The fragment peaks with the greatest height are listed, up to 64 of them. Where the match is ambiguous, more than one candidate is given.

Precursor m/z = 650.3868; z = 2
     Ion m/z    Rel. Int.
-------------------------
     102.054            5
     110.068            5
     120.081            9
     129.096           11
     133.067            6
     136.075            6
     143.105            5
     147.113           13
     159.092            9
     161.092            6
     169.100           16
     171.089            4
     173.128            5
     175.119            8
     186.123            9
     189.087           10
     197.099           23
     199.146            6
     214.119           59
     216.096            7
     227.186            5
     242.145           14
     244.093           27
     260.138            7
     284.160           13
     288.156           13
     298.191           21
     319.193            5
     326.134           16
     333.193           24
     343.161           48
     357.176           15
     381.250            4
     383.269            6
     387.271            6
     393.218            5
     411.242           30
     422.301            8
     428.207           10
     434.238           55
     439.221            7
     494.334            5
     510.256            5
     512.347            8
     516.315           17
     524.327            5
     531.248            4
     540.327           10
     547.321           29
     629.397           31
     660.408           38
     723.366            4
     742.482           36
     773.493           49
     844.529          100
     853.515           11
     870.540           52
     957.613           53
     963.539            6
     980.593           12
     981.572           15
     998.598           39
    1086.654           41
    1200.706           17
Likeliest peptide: VNELALLITWK
How sure: 99%
Modifications: none
Elemental formula: C62H102N14O16
Monoisotopic mass: 1298.7598 Da
Precursor error: -0.6 ppm
Backbone bonds with an ion: 10 of 10
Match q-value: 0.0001
Neutral mass: 1298.759 Da
Residues whose order the peaks leave open: none
What each peak is:
844.529 y7+
214.119 b2+
434.238 y3+
957.613 y8+
773.493 y6+
343.161 b3+
1086.654 y9+
660.408 y5+
547.321 y4+
244.093 int(NE)
333.193 y2+
1200.706 y10+
326.134 b3-NH3+
357.176 int(NEL)
147.113 y1+
186.123 a2+
159.092 W immonium
216.096 int(NE-CO)
439.221 b4-NH3+
510.256 b5-NH3+
102.054 E immonium
Further peaks fit a co-eluting peptide: TSLQQLIEVLR, 2+, precursor 650.38. Ions: y1+ 175.119, b2+ 189.087, y3+ 387.271, y4+ 516.315, y5+ 629.397, y6+ 742.482, y7+ 870.540, y8+ 998.598

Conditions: Proteolysis was carried out with trypsin.